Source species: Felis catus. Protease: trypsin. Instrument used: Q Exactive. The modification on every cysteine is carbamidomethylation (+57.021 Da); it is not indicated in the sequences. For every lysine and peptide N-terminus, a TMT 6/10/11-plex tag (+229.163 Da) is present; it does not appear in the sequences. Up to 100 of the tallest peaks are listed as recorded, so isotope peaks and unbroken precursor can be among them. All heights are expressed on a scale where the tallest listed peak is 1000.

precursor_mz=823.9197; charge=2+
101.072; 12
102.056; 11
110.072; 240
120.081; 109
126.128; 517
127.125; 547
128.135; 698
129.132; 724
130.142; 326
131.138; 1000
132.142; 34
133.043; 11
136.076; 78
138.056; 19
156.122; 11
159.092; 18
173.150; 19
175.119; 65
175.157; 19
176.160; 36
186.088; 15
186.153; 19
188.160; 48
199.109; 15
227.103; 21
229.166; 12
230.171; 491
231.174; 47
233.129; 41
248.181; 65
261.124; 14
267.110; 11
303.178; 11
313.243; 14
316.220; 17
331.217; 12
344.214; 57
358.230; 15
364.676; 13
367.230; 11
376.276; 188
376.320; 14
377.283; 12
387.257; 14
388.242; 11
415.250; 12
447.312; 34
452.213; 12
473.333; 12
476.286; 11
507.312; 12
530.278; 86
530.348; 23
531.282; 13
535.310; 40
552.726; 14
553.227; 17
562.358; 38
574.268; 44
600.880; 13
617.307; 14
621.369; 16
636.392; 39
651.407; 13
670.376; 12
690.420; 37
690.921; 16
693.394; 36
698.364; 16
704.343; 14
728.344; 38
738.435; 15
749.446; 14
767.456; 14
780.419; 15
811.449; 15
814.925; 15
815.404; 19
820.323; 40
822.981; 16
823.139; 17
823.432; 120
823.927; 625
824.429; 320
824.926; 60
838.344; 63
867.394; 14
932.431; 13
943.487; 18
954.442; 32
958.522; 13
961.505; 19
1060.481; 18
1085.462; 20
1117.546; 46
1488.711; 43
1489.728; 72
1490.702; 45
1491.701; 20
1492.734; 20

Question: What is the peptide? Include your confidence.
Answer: NADSSYSMWK (almost certain)

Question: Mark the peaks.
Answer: 126.128 = reporter, 127.125 = reporter, 128.135 = reporter, 129.132 = reporter, 130.142 = reporter, 131.138 = reporter, 132.142 = reporter iso1, 136.076 = immonium Y, 159.092 = immonium W, 230.171 = whole tag, 231.174 = whole tag iso1, 316.220 = a1, 344.214 = b1, 376.276 = y1, 377.283 = y1 iso1, 387.257 = a2, 415.250 = b2, 530.278 = b3, 531.282 = b3 iso1, 562.358 = y2, 617.307 = b4, 693.394 = y3, 704.343 = b5, 780.419 = y4, 814.925 = p-H2O^2, 815.404 = p-NH3^2, 867.394 = b6, 943.487 = y5, 954.442 = b7, 1085.462 = b8, 1117.546 = y7

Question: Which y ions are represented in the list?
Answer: y1, y2, y3, y4, y5 and y7.

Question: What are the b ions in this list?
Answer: b1, b2, b3, b4, b5, b6, b7 and b8.

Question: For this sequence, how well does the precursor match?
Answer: Calculation gives m/z 823.9161, hence an error of +4.4 ppm.

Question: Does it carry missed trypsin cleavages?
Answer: No missed cleavages.